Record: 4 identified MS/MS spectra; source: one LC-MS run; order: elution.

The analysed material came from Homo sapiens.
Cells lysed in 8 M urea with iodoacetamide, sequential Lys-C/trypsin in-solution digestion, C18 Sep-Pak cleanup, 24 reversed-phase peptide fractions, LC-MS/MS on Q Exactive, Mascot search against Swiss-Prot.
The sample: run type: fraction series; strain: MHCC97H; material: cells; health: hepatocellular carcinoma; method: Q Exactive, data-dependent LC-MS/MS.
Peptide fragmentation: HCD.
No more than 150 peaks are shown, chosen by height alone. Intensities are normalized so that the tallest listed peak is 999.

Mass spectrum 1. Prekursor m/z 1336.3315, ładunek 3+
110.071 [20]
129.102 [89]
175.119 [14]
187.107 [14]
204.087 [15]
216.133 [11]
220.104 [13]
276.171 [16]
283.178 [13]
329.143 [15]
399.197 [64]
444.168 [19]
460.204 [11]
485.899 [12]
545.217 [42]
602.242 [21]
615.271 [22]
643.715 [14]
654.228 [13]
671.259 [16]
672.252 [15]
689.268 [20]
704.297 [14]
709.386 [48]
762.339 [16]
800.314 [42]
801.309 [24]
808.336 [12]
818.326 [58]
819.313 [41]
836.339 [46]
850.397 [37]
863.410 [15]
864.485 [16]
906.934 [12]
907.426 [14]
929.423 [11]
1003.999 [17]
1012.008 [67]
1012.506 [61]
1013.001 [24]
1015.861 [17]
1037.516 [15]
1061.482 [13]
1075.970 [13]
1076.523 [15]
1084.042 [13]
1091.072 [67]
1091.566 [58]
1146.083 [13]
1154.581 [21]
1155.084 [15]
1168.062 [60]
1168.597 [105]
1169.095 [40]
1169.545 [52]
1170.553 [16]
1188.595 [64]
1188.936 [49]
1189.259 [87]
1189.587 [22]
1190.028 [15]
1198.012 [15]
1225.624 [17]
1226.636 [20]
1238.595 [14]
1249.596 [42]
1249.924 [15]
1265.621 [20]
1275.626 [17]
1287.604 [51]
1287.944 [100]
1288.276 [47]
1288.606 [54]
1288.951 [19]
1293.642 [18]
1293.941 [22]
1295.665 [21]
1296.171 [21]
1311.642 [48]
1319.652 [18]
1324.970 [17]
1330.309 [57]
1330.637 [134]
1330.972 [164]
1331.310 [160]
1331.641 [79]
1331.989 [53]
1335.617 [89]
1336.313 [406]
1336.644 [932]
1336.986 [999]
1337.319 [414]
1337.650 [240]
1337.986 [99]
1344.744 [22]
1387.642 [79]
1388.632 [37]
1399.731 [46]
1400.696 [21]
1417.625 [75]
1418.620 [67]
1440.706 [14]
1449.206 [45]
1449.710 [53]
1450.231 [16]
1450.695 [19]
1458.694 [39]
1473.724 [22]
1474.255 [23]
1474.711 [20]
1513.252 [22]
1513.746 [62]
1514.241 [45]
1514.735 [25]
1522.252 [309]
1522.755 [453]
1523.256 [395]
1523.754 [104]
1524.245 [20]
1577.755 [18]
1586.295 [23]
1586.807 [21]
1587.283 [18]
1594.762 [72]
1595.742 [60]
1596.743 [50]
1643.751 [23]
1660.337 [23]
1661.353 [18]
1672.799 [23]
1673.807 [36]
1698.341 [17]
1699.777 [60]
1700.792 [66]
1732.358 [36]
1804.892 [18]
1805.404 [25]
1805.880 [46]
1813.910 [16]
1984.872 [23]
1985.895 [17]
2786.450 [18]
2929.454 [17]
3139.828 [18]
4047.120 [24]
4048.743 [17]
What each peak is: 399.197 [y3], 615.271 [y5], 762.339 [y6], 1417.625 [y12], 1699.777 [y15], 850.397 [y15++], 906.934 [y16++], 1012.008 [y18++], 1168.062 [y22++], 1275.626 [y24++], 1473.724 [y28++], 1522.252 [y29++], 1586.295 [y30++], 329.143 [b3], 444.168 [b4], 545.217 [b5], 602.242 [b6], 689.268 [b7], 836.339 [b8], 1061.482 [b10], 1287.604 [b12], 1672.799 [b16], 1154.581 [b23++], 1295.665 [b26++], 1804.892 [b35++], 129.102 [y1-H2O], 2929.454 [y28-NH3], 1513.252 [y29-H2O++], 1513.746 [y29-NH3++], 671.259 [b7-H2O], 672.252 [b7-NH3], 818.326 [b8-H2O], 819.313 [b8-NH3], 1146.083 [b23-NH3++], 187.107 [a2], 808.336 [a8], 1330.309 [p-H2O+++], 1336.313 [p+++], 216.133 [int SK], 276.171 [int FK], 110.071 [imm(H)], 1012.506 [y18++ isotope], 1013.001 [y18++ 2nd isotope], 1155.084 [b23++ isotope], 1288.606 [b12 isotope], 1296.171 [b26++ isotope], 1330.637 [p-H2O+++ isotope], 1330.972 [p-H2O+++ 2nd isotope], 1331.310 [p-H2O+++ 3rd isotope], 1336.644 [p+++ isotope], 1336.986 [p+++ 2nd isotope], 1337.319 [p+++ 3rd isotope], 1418.620 [y12 isotope], 1514.241 [y29-NH3++ isotope], 1514.735 [y29-NH3++ 2nd isotope], 1522.755 [y29++ isotope], 1523.256 [y29++ 2nd isotope], 1523.754 [y29++ 3rd isotope], 1586.807 [y30++ isotope], 1673.807 [b16 isotope], 1700.792 [y15 isotope], 1805.404 [b35++ isotope]
Potential peptides:
1) DVNDTGSFKPPEVASKPSGAPIIGPKPTSQNQFSEHDK, probability 90%
Modified residues: none
Calculated monoisotopic mass: 4005.9708 Da
Share of listed intensity explained: 68%
Order not fixed by the main ion series: D1-N3, P11-E12, V13-A14, S15-K16, P17-A20, P21-I22, G24-K26, P27-Q32, S34-E35, H36-K38

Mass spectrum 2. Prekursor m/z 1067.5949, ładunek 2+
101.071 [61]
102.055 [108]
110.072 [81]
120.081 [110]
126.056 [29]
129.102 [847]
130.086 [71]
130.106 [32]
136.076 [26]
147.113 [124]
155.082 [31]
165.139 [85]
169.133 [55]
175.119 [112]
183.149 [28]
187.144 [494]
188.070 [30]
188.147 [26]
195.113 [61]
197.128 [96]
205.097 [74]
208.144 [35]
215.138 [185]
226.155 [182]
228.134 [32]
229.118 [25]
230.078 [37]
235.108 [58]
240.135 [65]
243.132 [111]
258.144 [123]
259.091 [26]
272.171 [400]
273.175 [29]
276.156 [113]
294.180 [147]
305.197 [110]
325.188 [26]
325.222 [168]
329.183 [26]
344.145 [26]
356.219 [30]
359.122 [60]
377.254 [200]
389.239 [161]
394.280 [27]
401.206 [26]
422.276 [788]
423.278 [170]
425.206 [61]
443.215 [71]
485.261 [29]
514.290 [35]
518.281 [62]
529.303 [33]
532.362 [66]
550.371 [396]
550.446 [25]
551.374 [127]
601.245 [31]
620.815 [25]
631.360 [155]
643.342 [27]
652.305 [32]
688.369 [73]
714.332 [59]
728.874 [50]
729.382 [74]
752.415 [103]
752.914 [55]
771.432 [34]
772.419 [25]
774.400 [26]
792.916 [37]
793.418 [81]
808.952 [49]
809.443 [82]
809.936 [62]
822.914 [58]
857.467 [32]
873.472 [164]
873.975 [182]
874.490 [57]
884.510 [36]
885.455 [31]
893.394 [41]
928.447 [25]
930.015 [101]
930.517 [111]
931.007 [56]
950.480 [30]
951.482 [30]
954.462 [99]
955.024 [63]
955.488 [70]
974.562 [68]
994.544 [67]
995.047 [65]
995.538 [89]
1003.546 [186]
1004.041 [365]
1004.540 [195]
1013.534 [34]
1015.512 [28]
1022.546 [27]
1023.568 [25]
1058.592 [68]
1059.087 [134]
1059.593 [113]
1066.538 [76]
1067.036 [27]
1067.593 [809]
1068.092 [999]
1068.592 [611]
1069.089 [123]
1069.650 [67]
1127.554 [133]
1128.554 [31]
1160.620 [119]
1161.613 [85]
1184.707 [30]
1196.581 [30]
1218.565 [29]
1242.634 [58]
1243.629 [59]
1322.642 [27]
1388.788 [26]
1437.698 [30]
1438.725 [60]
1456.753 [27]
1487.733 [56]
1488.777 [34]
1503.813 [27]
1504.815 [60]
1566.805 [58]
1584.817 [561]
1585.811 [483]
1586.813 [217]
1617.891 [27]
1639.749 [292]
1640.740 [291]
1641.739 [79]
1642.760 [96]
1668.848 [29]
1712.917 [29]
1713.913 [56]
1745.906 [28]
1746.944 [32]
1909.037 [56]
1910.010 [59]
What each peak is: 147.113 [y1], 276.156 [y2], 389.239 [y3], 518.281 [y4], 631.360 [y5], 950.480 [y8], 1160.620 [y10], 1584.817 [y14], 792.916 [y14++], 1712.917 [y15], 1909.037 [y17], 955.024 [y17++], 1003.546 [y18++], 226.155 [b2], 422.276 [b4], 550.371 [b5], 974.562 [b9], 1184.707 [b11], 1388.788 [b13], 1503.813 [b14], 752.415 [b14++], 808.952 [b15++], 873.472 [b16++], 930.015 [b17++], 994.544 [b18++], 129.102 [y1-H2O], 130.086 [y1-NH3], 258.144 [y2-H2O], 1566.805 [y14-H2O], 208.144 [b2-H2O], 305.197 [b3-H2O], 532.362 [b5-H2O], 394.280 [a4], 1058.592 [p-H2O++], 1059.087 [p-NH3++], 1067.593 [p++], 169.133 [int PV-CO], 195.113 [int PP], 197.128 [int PV], 205.097 [int GF], 215.138 [int LE-CO], 229.118 [int DL], 243.132 [int LE], 294.180 [int PPV], 325.222 [int PVK], 356.219 [int LEI], 425.206 [int PPTE], 485.261 [int LEIE], 643.342 [int PIGFDL], 102.055 [imm(E)], 120.081 [imm(F)], 130.106 [y1-H2O isotope], 423.278 [b4 isotope], 551.374 [b5 isotope], 752.914 [b14++ isotope], 873.975 [b16++ isotope], 930.517 [b17++ isotope], 951.482 [y8 isotope], 995.047 [b18++ isotope], 1004.041 [y18++ isotope], 1004.540 [y18++ 2nd isotope], 1059.593 [p-NH3++ isotope], 1068.092 [p++ isotope], 1068.592 [p++ 2nd isotope], 1069.089 [p++ 3rd isotope], 1161.613 [y10 isotope], 1585.811 [y14 isotope], 1586.813 [y14 2nd isotope], 1713.913 [y15 isotope]
Potential peptides:
1) KPPVKPPTEPIGFDLEIEK, probability 99%
Modified residues: none
Calculated monoisotopic mass: 2133.1722 Da
Share of listed intensity explained: 68%
Order not fixed by the main ion series: P3-V4, P6-E9, P10-I11, G12-F13

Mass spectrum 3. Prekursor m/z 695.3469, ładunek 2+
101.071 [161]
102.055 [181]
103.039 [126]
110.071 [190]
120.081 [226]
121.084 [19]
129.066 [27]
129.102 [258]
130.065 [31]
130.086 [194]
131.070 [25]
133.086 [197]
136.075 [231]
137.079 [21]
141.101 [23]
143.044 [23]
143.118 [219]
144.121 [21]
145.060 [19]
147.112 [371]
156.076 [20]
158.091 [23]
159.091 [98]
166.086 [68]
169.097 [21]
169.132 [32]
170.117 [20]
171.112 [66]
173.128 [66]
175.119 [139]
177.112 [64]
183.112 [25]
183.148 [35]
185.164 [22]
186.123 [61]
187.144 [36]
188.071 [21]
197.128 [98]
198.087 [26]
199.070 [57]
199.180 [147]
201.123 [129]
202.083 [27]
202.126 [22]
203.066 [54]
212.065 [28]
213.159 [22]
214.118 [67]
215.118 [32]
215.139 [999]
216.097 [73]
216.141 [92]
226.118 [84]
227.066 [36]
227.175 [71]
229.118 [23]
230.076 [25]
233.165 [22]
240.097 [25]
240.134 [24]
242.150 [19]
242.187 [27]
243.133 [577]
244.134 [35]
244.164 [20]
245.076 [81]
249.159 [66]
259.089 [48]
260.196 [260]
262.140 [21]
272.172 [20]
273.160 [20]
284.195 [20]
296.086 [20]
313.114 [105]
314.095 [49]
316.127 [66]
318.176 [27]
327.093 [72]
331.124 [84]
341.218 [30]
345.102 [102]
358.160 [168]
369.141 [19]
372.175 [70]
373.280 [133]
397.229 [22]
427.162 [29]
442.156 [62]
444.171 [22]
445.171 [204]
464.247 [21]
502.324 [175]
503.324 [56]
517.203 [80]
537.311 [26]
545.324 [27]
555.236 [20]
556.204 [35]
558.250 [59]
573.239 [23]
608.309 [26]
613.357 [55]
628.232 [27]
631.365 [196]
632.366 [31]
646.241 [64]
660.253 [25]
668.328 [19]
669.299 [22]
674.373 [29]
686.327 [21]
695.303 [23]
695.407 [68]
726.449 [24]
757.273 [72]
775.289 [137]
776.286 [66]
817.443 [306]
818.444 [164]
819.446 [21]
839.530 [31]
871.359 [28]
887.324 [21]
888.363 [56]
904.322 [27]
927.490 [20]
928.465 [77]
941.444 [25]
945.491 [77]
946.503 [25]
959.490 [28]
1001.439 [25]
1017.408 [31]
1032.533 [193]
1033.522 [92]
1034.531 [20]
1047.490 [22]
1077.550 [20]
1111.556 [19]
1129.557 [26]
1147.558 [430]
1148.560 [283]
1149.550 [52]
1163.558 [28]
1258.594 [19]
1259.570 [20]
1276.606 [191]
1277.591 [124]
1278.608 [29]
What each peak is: 147.112 [y1], 260.196 [y2], 373.280 [y3], 502.324 [y4], 631.365 [y5], 817.443 [y6], 1032.533 [y8], 1147.558 [y9], 1276.606 [y10], 243.133 [b2], 358.160 [b3], 888.363 [b7], 1017.408 [b8], 129.102 [y1-H2O], 130.086 [y1-NH3], 242.187 [y2-H2O], 613.357 [y5-H2O], 927.490 [y7-H2O], 464.247 [y7-H2O++], 1129.557 [y9-H2O], 1258.594 [y10-H2O], 1259.570 [y10-NH3], 555.236 [b5-H2O], 215.139 [a2], 198.087 [int SQ-H2O], 199.180 [int IL-CO], 203.066 [int DS], 216.097 [int SQ], 227.066 [int ED-H2O], 227.175 [int IL], 245.076 [int ED], 313.114 [int DSQ-H2O], 316.127 [int WE], 331.124 [int DSQ], 372.175 [int EEI], 427.162 [int WEE-H2O], 445.171 [int WEE], 517.203 [int DSQW], 101.071 [imm(Q)], 102.055 [imm(E)], 159.091 [imm(W)], 216.141 [a2 isotope], 244.134 [b2 isotope], 503.324 [y4 isotope], 632.366 [y5 isotope], 818.444 [y6 isotope], 819.446 [y6 2nd isotope], 1148.560 [y9 isotope]
Potential peptides:
1) IEDSQWEEILK, probability 99%
Modified residues: none
Calculated monoisotopic mass: 1388.6824 Da
Share of listed intensity explained: 58%
Order not fixed by the main ion series: S4-Q5

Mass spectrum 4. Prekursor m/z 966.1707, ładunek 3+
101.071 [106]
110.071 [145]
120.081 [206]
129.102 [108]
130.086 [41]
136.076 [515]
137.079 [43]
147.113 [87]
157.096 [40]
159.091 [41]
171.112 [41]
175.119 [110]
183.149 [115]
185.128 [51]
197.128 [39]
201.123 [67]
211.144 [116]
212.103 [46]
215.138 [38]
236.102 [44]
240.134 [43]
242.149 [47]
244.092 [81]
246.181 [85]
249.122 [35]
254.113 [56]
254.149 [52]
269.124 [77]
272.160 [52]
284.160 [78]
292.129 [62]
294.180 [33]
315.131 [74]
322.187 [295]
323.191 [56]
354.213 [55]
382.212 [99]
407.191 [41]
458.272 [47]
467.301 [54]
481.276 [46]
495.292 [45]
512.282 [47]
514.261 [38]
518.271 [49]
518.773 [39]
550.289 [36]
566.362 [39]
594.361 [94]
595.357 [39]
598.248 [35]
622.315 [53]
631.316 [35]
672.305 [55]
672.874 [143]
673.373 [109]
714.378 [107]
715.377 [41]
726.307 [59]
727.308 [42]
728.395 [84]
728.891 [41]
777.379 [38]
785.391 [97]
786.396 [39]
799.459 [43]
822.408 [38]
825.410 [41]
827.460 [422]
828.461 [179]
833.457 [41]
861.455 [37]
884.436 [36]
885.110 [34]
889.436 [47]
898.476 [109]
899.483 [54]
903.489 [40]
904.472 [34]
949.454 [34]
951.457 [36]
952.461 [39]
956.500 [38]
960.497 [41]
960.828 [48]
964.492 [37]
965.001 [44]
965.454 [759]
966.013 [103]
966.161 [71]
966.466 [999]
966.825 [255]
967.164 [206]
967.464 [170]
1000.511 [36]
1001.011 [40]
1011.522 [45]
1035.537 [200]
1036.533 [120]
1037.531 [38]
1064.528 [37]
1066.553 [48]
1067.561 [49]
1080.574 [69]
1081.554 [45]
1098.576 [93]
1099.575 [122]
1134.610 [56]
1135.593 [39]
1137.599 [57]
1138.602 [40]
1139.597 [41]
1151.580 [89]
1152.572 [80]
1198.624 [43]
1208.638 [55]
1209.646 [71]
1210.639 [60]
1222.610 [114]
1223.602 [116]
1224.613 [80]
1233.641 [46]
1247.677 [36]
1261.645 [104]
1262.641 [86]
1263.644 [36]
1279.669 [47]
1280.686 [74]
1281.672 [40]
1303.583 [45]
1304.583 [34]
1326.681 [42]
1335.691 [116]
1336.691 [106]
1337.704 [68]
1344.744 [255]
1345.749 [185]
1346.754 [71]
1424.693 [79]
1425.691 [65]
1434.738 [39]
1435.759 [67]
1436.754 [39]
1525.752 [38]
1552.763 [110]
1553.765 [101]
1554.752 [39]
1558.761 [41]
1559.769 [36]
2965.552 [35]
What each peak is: 147.113 [y1], 246.181 [y2], 512.282 [y4], 672.305 [y5], 785.391 [y6], 898.476 [y7], 1035.537 [y8], 518.271 [y8++], 1134.610 [y9], 1247.677 [y10], 1344.744 [y11], 672.874 [y11++], 514.261 [b4], 714.378 [b6], 827.460 [b7], 1098.576 [b10], 1261.645 [b11], 631.316 [b11++], 1424.693 [b12], 1552.763 [b13], 825.410 [b14++], 129.102 [y1-H2O], 130.086 [y1-NH3], 728.395 [y12-NH3++], 249.122 [b4-NH3++], 1080.574 [b10-H2O], 1081.554 [b10-NH3], 622.315 [b11-H2O++], 1233.641 [a11], 960.497 [p-NH3+++], 183.149 [int LP-CO], 201.123 [int TV], 211.144 [int LP], 292.129 [int YQ], 598.248 [int PSSYY], 726.307 [int PSSYYQ], 101.071 [imm(Q)], 110.071 [imm(H)], 136.076 [imm(Y)], 137.079 [imm(Y) isotope], 518.773 [y8++ isotope], 673.373 [y11++ isotope], 715.377 [b6 isotope], 727.308 [int PSSYYQ isotope], 728.891 [y12-NH3++ isotope], 786.396 [y6 isotope], 828.461 [b7 isotope], 899.483 [y7 isotope], 960.828 [p-NH3+++ isotope], 1036.533 [y8 isotope], 1037.531 [y8 2nd isotope], 1099.575 [b10 isotope], 1262.641 [b11 isotope], 1263.644 [b11 2nd isotope], 1345.749 [y11 isotope], 1346.754 [y11 2nd isotope], 1425.691 [b12 isotope], 1553.765 [b13 isotope]
Potential peptides:
1) LRDETVLPSSYYQPLVHLLC[+57.0215]HEVK, probability 99%
Modified residues: carbamidomethylation on C20
Calculated monoisotopic mass: 2895.4953 Da
Share of listed intensity explained: 42%
Order not fixed by the main ion series: L1-E4, T5-V6, P8-S10, H21-E22